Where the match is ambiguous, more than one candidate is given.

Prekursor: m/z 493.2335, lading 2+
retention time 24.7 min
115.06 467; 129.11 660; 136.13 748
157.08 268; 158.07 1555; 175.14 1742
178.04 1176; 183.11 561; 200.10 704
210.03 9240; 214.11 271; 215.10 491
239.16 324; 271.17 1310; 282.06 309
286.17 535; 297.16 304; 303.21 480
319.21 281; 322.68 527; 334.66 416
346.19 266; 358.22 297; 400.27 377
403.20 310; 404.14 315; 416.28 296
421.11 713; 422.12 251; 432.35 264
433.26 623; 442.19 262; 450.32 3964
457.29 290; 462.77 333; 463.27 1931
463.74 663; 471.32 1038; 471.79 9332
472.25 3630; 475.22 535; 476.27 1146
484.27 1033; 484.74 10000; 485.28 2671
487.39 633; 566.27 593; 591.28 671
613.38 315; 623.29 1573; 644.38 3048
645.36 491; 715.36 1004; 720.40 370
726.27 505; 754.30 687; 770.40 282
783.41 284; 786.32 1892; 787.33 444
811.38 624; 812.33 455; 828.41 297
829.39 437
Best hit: (carb)-RYGGGGYGR (prob. 0.75)
Observed mass: 984.452 Da
Labelled peaks: imm(Y) 136.13 | y(1)-18 157.08 | y(1)-17 158.07 | y(1) 175.14 | b(1) 200.10 | y(2)-18 214.11 | y(2)-17 215.10 | b(2)-17 346.19 | b(3)-17 403.20 | parent-18^2+ 484.27 | y(6) 566.27 | b(6) 591.28 | y(7) 623.29 | b(7) 754.30 | y(8) 786.32 | y(8) M+1 787.33 | b(8) 811.38

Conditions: Source species: Homo sapiens. Proteolytic enzyme: trypsin. Note that the data were acquired on Orbitrap Fusion Lumos with HCD fragmentation. MS2 resolution: low (0.5 m/z tolerance).